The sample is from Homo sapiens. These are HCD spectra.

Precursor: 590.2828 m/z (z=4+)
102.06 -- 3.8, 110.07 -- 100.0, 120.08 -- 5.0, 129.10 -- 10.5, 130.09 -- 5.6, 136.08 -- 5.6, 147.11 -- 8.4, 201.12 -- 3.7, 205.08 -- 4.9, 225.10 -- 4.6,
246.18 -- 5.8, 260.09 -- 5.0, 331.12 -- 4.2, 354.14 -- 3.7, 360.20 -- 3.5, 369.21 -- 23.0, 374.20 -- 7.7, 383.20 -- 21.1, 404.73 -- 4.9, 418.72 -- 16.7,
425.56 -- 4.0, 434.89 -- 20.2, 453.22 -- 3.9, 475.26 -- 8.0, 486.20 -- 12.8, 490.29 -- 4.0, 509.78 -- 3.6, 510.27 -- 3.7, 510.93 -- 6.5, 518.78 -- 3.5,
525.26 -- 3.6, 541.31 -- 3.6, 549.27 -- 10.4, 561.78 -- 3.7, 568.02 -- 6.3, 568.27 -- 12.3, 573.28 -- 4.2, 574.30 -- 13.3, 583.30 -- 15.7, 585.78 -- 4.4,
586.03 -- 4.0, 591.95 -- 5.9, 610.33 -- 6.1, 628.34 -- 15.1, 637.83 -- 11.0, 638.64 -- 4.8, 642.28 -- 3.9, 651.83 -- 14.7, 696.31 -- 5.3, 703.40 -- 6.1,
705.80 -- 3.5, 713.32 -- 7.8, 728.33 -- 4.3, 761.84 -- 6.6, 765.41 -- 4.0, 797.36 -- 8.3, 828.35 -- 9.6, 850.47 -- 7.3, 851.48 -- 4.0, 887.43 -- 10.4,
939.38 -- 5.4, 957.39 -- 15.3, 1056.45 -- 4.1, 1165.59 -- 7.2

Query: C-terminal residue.
A, that is, alanine.

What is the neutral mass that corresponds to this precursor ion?
Neutral mass = 4 × (m/z − 1.00728) = 2357.102 Da.

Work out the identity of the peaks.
{"205.08": "y2 +DA", "486.20": "y5 +HSG", "642.28": "y7 +GV", "713.32": "y8 +A", "828.35": "y9 +D", "957.39": "y10 +E", "1056.45": "y11 +V", "761.84": "y15(2+)", "797.36": "y16(2+) +A", "541.31": "b5", "628.34": "b6 +S", "765.41": "b7 +H", "383.20": "b7(2+)", "418.72": "b8(2+) +A", "475.26": "b9(2+) +I", "518.78": "b10(2+) +S", "1165.59": "b11 +E", "583.30": "b11(2+)", "651.83": "b12(2+) +H", "434.89": "b12(3+)", "510.93": "b14(3+) +VE", "549.27": "b15(3+) +D", "887.43": "b17(2+) +AG", "591.95": "b17(3+)", "331.12": "y4-18", "939.38": "y10-18", "610.33": "b6-18", "374.20": "b7-18(2+)", "509.78": "b10-18(2+)", "510.27": "b10-17(2+)", "574.30": "b11-18(2+)", "585.78": "p-18(4+)", "201.12": "internal-IS", "225.10": "internal-SH", "260.09": "internal-SGD", "354.14": "internal-SEH", "102.06": "immonium E", "110.07": "immonium H", "586.03": "p-18(4+) M+1"}

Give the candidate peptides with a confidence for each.
DGRVISHAISEHVEDAGVHSGDA (confidence 99%)

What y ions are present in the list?
y2, y5, y7, y8, y9, y10, y11, y15 and y16.

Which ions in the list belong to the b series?
b5, b6, b7, b8, b9, b10, b11, b12, b14, b15 and b17.